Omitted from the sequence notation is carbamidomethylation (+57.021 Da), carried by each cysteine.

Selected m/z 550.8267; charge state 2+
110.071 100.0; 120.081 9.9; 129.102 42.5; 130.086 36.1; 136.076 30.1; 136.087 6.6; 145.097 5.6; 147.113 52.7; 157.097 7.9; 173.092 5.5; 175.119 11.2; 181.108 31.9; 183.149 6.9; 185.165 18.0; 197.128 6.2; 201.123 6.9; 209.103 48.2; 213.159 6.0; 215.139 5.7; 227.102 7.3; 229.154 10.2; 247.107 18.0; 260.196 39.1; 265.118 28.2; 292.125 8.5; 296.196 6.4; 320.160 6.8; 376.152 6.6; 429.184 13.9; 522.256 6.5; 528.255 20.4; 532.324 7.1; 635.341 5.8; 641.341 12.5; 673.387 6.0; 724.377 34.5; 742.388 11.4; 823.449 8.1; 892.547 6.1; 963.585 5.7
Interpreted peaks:
  147.113 y1
  260.196 y2
  892.547 y8
  963.585 y9
  209.103 b2
  429.184 b4
  528.255 b5
  641.341 b6
  742.388 b7
  129.102 y1-H2O
  130.086 y1-NH3
  724.377 b7-H2O
  823.449 b8-H2O
  181.108 a2
  185.165 internal VL-CO
  197.128 internal LT-H2O
  201.123 internal TV
  213.159 internal VL
  215.139 internal LT
  320.160 internal GYV
  110.071 imm(H)
  136.076 imm(Y)
Peptide call: HAGYVLTVLK (confident, 99%)
Modifications: none | Elemental formula: C52H85N13O13 | Monoisotopic mass: 1099.6390 Da | Precursor mass error: -0.1 ppm | Backbone bonds with an ion: 8 of 9 | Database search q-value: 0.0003 | Order not shown by the fragments: G3-Y4

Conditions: The study's record names Spodoptera frugiperda and Trichoplusia ni. Sample details: strain: Sf21; material: cells; extract: tryptic peptides, high pH reversed-phase prefractionated; method: MaxQuant Andromeda peak list, HCD FTMS. Protease: trypsin. Processing: isotope clusters collapsed and converted to charge 1; other peaks left as measured.